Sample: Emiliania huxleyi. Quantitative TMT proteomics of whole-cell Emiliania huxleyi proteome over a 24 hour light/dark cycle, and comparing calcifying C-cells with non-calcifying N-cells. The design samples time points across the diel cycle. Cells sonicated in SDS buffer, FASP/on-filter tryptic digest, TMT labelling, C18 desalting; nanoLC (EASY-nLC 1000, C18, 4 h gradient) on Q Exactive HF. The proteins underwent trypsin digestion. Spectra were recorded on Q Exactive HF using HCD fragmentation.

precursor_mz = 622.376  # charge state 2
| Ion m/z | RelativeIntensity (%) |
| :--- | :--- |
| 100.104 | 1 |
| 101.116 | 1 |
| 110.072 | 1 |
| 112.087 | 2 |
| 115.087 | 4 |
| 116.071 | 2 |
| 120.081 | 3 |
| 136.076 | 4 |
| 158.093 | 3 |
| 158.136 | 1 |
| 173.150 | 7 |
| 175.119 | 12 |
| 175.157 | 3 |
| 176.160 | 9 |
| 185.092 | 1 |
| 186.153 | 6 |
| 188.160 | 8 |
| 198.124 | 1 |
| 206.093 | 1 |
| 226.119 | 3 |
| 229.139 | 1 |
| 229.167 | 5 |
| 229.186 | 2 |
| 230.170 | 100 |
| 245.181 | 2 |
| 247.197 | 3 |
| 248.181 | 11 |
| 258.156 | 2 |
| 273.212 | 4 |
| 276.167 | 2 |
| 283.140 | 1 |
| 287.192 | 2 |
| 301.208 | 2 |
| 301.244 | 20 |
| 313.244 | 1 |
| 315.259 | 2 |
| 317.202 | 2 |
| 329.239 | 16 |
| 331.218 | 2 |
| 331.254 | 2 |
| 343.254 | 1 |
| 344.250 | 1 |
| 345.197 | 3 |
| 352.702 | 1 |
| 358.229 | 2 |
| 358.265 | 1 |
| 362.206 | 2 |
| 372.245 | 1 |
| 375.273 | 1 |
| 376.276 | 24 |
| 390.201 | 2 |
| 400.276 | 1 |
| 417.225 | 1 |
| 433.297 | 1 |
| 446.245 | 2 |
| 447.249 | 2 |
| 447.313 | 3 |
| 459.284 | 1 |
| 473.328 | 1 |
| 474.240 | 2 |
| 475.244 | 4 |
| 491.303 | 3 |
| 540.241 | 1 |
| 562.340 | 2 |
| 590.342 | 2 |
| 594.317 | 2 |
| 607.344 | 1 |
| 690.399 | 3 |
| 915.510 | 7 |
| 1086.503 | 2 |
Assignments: 376.276 = y1; 491.303 = y2; 562.340 = y3; 690.399 = y5; 915.510 = y7; 329.239 = b1; 358.265 = y1-H2O; 301.244 = a1; 283.140 = int. PQG; 540.241 = int. PQGAAD; 230.170 = cleaved tag
Sequence: [+229.1629]-VPQGAADK[+229.1629] (0.95)
Monoisotopic mass: 1242.7338 Da
Backbone bonds with an ion: 5 of 7
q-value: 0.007
Precursor neutral mass: 1242.737 Da
Order not shown by the fragments: P2-Q3, G4-A5